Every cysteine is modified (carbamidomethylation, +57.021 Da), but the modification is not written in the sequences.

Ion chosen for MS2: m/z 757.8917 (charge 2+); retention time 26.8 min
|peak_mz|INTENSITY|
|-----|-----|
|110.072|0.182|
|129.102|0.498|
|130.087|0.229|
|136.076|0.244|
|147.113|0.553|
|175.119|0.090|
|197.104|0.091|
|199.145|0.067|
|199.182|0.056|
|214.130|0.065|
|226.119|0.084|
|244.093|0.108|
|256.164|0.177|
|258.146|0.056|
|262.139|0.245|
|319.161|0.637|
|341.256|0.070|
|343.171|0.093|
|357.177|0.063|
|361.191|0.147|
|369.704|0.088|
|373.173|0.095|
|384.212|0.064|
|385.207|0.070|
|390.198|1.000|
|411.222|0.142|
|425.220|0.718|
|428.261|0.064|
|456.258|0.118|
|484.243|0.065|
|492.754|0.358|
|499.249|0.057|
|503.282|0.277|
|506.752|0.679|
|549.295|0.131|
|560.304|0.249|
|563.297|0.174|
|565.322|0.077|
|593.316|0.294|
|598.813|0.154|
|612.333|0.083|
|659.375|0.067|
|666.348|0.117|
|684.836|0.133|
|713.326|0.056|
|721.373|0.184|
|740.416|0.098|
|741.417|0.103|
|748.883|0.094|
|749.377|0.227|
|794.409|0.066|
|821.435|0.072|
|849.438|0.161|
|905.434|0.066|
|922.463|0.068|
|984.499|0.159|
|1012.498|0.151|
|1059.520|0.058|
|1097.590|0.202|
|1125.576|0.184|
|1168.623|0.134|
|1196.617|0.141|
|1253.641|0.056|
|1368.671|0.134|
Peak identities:
147.11 y1 +K
262.14 y2 +D
319.16 y3 +G
390.20 y4 +A
503.28 y5 +L
666.35 y6 +Y
794.41 y7 +Q
922.46 y8 +Q
1059.52 y9 +H
214.13 b2 +GR
343.17 b3 +E
456.26 b4 +L
593.32 b5 +H
721.37 b6 +Q
361.19 b6^2+
849.44 b7 +Q
425.22 b7^2+
1012.50 b8 +Y
506.75 b8^2+
1125.58 b9 +L
563.30 b9^2+
1196.62 b10 +A
598.81 b10^2+
1253.64 b11 +G
1368.67 b12 +D
684.84 b12^2+
129.10 y1-H2O
130.09 y1-NH3
373.17 y4-NH3
905.43 y8-NH3
197.10 b2-NH3
428.26 a4
565.32 a5
821.44 a7
984.50 a8
1097.59 a9
1168.62 a10
748.88 precursor-H2O^2+
749.38 precursor-NH3^2+
244.09 internal-AGD
357.18 internal-LAGD
110.07 imm H
136.08 imm Y
ID: GRELHQQYLAGDK - near certain, 99%
PTMs: none
Intensity explained: 81%
Measured neutral mass: 1513.769 Da

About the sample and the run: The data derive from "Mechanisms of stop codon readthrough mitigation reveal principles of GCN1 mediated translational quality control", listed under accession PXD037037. Organisms in this study: Caenorhabditis elegans and Homo sapiens. Proteins were digested with trypsin. The peptide ions were fragmented by HCD; the mass spectrometer was Q Exactive HF.